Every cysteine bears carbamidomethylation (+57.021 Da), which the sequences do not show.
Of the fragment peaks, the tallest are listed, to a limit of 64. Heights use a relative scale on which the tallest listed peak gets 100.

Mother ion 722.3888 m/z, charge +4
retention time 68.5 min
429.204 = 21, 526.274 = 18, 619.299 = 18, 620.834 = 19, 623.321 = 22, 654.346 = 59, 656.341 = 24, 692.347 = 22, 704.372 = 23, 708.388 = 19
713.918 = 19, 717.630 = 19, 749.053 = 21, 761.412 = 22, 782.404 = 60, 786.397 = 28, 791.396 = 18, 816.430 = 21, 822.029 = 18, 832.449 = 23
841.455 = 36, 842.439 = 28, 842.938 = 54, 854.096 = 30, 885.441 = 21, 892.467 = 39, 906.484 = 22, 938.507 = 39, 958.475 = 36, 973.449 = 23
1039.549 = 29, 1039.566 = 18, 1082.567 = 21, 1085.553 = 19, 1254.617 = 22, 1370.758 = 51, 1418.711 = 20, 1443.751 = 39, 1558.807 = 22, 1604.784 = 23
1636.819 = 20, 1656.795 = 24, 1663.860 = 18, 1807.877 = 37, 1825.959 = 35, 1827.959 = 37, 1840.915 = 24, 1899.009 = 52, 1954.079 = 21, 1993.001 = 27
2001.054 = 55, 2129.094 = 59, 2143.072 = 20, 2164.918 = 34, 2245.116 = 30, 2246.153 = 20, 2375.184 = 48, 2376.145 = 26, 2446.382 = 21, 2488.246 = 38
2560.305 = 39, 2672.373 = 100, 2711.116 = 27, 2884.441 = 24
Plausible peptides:
1) TILALMDETSKPTDFMRPGHIFPLR (0.90)
Chemical formula: C130H208N34O36S2
Calculated monoisotopic mass: 2885.4932 Da
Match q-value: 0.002
Protein: 3,4-dihydroxy-2-butanone 4-phosphate synthase (ribB, A0A3M7TIF2)
Position in protein: 111-135
Protein's organism: Chryseobacterium nematophagum
Order taken from the database: T1-I2, L3-A4, M6-D7, E8-T9, P12-D14, F15-R25
Fragment matches: y23 at 2672.373; y18 at 2129.094; y14²⁺ iso1 at 842.938; y16 at 1899.009; y11 at 1370.758; y20 at 2375.184; prec²⁺ at 1443.751; y21 at 2488.246; y14²⁺ at 842.439; y15²⁺ at 906.484

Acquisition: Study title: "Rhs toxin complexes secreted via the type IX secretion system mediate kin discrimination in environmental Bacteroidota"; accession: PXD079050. The origin of the sample is Chryseobacterium nematophagum. Sample details: material: culture supernatant (secreted proteins); time: overnight culture; extract: TCA precipitation. The peptides come from proteins digested with trypsin. Spectrometer: timsTOF HT.